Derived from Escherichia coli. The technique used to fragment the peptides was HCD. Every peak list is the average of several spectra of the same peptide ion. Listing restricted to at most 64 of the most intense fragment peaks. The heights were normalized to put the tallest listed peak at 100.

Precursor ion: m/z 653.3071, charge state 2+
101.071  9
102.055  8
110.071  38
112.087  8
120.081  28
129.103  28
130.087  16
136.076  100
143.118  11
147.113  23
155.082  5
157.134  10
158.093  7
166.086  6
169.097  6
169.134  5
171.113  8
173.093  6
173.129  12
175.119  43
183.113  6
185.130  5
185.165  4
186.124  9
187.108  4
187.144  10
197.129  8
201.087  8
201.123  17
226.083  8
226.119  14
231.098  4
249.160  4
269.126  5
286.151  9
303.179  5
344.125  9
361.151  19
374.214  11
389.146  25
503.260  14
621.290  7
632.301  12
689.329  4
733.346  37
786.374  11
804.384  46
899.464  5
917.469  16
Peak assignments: y1 (175.119), y2 (303.179), y3 (374.214), y4 (503.260), y5 (632.301), y6 (733.346), y7 (804.384), y8 (917.469), b2 (226.083), b3 (389.146), y1-NH3 (158.093), y2-NH3 (286.151), y7-H2O (786.374), y8-H2O (899.464), a3 (361.151), AT-H2O internal (155.082), LA-CO internal (157.134), AT internal (173.093), LA internal (185.130), EA internal (201.087), TE internal (231.098), Q immonium (101.071), E immonium (102.055), R-NH3 immonium (112.087), Y immonium (136.076)
Leading candidate: Q(pyro)NYLATEEAQR [firm, 99%]
Molecular formula: C55H84N16O21 | Monoisotopic mass: 1304.5997 Da | Share of listed intensity explained: 61% | Bonds covered: 9 of 10 | Protein: Cation efflux system protein CusC (cusC, P77211) | Location: 149-159 | Order not fixed by the main ion series: Q1-N2